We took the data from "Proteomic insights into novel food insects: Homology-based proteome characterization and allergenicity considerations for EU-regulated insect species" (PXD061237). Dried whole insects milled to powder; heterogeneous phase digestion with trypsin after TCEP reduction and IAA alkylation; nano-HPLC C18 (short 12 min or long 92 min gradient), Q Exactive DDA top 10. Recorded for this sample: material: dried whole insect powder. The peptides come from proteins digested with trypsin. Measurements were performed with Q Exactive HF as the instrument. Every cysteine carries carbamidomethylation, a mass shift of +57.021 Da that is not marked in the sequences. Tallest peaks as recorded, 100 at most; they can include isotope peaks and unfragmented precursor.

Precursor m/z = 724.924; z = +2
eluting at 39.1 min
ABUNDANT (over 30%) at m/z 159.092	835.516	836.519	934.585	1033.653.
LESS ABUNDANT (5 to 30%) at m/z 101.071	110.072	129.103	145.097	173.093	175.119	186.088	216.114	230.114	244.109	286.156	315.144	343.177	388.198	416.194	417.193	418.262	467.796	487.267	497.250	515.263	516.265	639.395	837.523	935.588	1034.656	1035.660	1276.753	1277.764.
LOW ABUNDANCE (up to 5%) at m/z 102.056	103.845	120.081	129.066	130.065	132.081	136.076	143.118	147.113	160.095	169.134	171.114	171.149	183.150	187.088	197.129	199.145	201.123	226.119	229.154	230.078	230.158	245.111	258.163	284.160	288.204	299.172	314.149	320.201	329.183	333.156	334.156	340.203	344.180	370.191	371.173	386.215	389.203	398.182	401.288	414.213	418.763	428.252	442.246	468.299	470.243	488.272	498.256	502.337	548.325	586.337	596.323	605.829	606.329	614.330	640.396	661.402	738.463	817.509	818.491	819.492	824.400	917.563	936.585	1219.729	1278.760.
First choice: TAGWVVPVHTLLR, 99%
Monoisotopic mass: 1447.8300 Da | Matched intensity: 87% | Cleavages seen: 11 of 12 | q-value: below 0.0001 | Neutral mass: 1447.833 Da | Order taken from the database: T1-A2
Peak identities:
175.12	y1
288.20	y2
401.29	y3
502.34	y4
639.40	y5
738.46	y6
835.52	y7
418.26	y7^2+
934.59	y8
467.80	y8^2+
1033.65	y9
1219.73	y10
1276.75	y11
173.09	b2
230.11	b3
416.19	b4
515.26	b5
614.33	b6
817.51	y7-18
818.49	y7-17
917.56	y8-17
398.18	b4-18
497.25	b5-18
596.32	b6-18
145.10	a2
388.20	a4
487.27	a5
586.34	a6
101.07	int(AG-28)
129.07	int(AG)
169.13	int(VP-28)
171.15	int(VV-28)
197.13	int(VP)
199.15	int(VV)
216.11	int(GW-28)
244.11	int(GW)
258.16	int(WV-28)
286.16	int(WV)
315.14	int(AGW)
343.18	int(GWV)
414.21	int(AGWV)
442.25	int(GWVV)
661.40	int(PVHTLL)
110.07	imm H
159.09	imm W
160.10	imm W isotope
245.11	int(GW) isotope
344.18	int(GWV) isotope
389.20	a4 isotope
417.19	b4 isotope
418.76	y7^2+ isotope
468.30	y8^2+ isotope
488.27	a5 isotope
498.26	b5-18 isotope
516.27	b5 isotope
640.40	y5 isotope
819.49	y7-17 isotope
836.52	y7 isotope
837.52	y7 2nd isotope
935.59	y8 isotope
936.59	y8 2nd isotope
1034.66	y9 isotope
1035.66	y9 2nd isotope
1277.76	y11 isotope
1278.76	y11 2nd isotope